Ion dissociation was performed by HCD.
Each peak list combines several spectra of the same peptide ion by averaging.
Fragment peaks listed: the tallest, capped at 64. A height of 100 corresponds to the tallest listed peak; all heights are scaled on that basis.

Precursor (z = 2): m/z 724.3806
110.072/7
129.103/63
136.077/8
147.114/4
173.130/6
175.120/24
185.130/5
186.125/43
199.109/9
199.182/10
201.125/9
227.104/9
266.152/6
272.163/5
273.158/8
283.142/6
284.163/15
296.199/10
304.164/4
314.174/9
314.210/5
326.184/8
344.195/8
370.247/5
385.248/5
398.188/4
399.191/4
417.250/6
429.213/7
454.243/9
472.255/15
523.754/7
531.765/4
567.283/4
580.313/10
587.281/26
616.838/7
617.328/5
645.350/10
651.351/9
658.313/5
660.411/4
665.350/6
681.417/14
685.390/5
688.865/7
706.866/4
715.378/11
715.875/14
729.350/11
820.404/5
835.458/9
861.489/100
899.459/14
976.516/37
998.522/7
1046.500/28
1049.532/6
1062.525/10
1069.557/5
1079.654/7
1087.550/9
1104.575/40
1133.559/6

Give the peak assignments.
y1 +R: 175.120
y2 +E: 304.164
y3 +L: 417.250
y4 +Y: 580.313
y5 +A: 651.351
y7 +PL: 861.489
y8 +D: 976.516
y9 +Q: 1104.575
y10^2+ +K: 616.838
y11^2+ +G: 645.350
y12^2+ +S: 688.865
b4: 344.195
b5 +Q: 472.255
b6 +D: 587.281
y9-NH3: 1087.550
b4-H2O: 326.184
b5-H2O: 454.243
parent-H2O^2+: 715.378
parent-NH3^2+: 715.875
LA internal: 185.130
GK internal: 186.125
SGK internal: 273.158
GKQD internal: 429.213
imm(Y): 136.077

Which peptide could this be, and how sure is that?
ASGKQDPLAYLER (confident, 99%)

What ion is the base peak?
m/z: 861.489 | Ion: y7 | Description: the last 7 residues (PLAYLER), charge 1+

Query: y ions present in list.
y1, y2, y3, y4, y5, y7, y8, y9, y10, y11 and y12.

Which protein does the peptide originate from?
Soluble lytic murein transglycosylase (slt, P0AGC3), residues 175 to 187.

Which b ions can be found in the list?
b4, b5 and b6.